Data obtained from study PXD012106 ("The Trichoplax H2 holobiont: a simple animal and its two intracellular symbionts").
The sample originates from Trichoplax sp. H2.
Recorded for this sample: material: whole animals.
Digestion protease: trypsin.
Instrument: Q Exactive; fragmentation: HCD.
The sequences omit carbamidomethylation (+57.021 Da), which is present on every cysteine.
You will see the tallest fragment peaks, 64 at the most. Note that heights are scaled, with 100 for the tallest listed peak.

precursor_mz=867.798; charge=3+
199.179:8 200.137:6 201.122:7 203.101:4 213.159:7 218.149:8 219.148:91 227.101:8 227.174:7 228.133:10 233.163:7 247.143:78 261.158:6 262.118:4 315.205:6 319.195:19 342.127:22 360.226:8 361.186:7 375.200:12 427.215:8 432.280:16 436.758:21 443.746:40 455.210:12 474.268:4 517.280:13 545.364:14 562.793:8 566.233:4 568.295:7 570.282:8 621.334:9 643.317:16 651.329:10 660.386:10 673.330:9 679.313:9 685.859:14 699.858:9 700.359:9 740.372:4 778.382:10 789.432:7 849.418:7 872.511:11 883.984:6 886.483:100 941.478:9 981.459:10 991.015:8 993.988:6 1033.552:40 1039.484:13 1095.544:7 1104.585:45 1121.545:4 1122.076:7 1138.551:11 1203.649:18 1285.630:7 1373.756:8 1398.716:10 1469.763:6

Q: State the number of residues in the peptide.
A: 24 residues long.

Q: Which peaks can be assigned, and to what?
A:
- 218.149: y2
- 319.195: y3
- 432.280: y4
- 545.364: y5
- 660.386: y6
- 789.432: y7
- 886.483: y8
- 443.746: y8^2+
- 1033.552: y9
- 517.280: y9^2+
- 1104.585: y10
- 1203.649: y11
- 1373.756: y13
- 941.478: y18^2+
- 991.015: y19^2+
- 247.143: b2
- 360.226: b3
- 474.268: b4
- 621.334: b5
- 1285.630: b12
- 643.317: b12^2+
- 1398.716: b13
- 699.858: b13^2+
- 200.137: y2-H2O
- 201.122: y2-NH3
- 219.148: a2
- 199.179: internal IL-CO
- 213.159: internal LV
- 227.101: internal PE
- 227.174: internal IL
- 228.133: internal IN
- 233.163: internal FI-CO
- 261.158: internal FI
- 262.118: internal NF
- 342.127: internal PED
- 361.186: internal NFV
- 375.200: internal FIN
- 455.210: internal PEDI
- 568.295: internal PEDIL
- 700.359: b13^2+ isotope

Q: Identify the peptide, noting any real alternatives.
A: VFINFVDHGAQGLVAFPEDILTAK
Confidence in the match: confident

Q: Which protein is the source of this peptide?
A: legumain (TRIADDRAFT_63455, B3RID9, Trichoplax adhaerens), residues 143 to 166.

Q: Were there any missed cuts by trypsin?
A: No, none.

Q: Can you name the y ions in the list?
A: y2, y3, y4, y5, y6, y7, y8, y9, y10, y11, y13, y18 and y19.

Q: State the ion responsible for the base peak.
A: At m/z 886.483: y8, corresponding to the last 8 residues (PEDILTAK), charge 1+.